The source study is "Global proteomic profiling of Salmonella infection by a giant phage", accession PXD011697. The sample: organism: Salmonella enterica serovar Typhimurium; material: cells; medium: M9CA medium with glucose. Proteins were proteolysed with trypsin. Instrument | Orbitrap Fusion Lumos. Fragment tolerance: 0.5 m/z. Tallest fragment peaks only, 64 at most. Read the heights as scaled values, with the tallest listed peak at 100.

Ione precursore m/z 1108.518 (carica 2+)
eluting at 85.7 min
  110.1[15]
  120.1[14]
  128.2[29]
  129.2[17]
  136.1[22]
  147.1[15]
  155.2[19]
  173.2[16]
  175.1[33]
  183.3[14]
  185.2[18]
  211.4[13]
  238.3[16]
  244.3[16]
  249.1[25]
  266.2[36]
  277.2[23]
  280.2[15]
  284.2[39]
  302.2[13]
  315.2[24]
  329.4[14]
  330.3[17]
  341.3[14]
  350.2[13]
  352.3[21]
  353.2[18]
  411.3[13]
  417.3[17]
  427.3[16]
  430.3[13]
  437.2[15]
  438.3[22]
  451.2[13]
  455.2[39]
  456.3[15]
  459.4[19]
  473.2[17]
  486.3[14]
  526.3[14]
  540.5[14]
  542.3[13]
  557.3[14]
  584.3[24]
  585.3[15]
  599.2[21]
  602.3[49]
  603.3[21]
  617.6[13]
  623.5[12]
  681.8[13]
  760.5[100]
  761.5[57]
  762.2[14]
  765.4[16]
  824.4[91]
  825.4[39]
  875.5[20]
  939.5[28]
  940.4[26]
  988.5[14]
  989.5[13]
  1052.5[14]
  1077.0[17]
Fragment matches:
  175.1 y1 +R
  417.3 y3 +LE
  824.4 y6 +PYM[+15.9949]
  939.5 y7 +D
  1052.5 y8 +I
  284.2 b2 +[+42.0106]-LQ
  341.3 b3 +G
  455.2 b4 +N
  602.3 b5 +F
  765.4 b6 +Y
  266.2 b2-H2O
  437.2 b4-H2O
  438.3 b4-NH3
  584.3 b5-H2O
  128.2 a1
  427.3 a4
  120.1 Imm-F
  136.1 Imm-Y
  456.3 b4+i
  603.3 b5+i
  825.4 y6+i
Best hit: [+42.0106]-LQGNFYNDAVIDPYM[+15.9949]LER
Match confidence: 0.90
Modifications: acetylation on the N-terminus and oxidation on M15
Chemical formula: C99H146N24O32S
Matched intensity: 42%
Precursor neutral mass: 2215.021 Da